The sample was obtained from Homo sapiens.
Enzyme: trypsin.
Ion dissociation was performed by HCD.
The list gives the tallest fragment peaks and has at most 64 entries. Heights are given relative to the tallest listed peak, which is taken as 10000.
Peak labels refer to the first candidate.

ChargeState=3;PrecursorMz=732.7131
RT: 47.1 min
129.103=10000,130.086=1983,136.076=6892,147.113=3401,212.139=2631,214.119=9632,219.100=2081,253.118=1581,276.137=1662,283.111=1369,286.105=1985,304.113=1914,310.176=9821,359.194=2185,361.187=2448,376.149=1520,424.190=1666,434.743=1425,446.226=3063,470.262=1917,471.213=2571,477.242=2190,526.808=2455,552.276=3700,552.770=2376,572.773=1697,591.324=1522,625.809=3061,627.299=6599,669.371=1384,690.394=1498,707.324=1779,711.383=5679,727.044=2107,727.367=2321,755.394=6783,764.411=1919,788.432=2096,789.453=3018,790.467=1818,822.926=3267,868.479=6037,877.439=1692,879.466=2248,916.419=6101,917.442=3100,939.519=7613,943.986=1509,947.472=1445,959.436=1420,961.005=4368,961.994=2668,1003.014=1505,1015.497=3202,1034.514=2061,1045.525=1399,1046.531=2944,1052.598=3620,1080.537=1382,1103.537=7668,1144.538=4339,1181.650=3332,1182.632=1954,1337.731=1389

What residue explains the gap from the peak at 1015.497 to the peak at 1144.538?
The two peaks differ by 129.041; this matches glutamate (E), residue mass 129.043.

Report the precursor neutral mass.
2195.117 Da, where the mass equals 3 times (m/z − 1.00728).

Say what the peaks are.
147.113: y(1)
310.176: y(2)
627.299: y(5)
755.394: y(6)
868.479: y(7)
434.743: y(7)^2+
939.519: y(8)
470.262: y(8)^2+
1052.598: y(9)
526.808: y(9)^2+
1181.650: y(10)
591.324: y(10)^2+
1337.731: y(12)
669.371: y(12)^2+
822.926: y(15)^2+
961.005: y(17)^2+
1034.514: y(18)^2+
276.137: b(2)
916.419: b(8)
1015.497: b(9)
1144.538: b(10)
572.773: b(10)^2+
879.466: b(16)^2+
943.986: b(17)^2+
129.103: y(1)-H2O
130.086: y(1)-NH3
212.139: b(2)-CH4SO
1080.537: b(10)-CH4SO
711.383: parent-CH4SO^3+
727.044: parent-NH3^3+
424.190: internal M[+15.9949]YL
446.226: internal KSTE
136.076: imm Y

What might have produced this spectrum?
1. KM[+15.9949]YLSGYGVELAIKSTEYK, secure

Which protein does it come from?
UDP-glucose:glycoprotein glucosyltransferase 2 (UGGT2, Q9NYU1), residues 226 to 244.

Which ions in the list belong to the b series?
b2, b8, b9, b10, b16 and b17.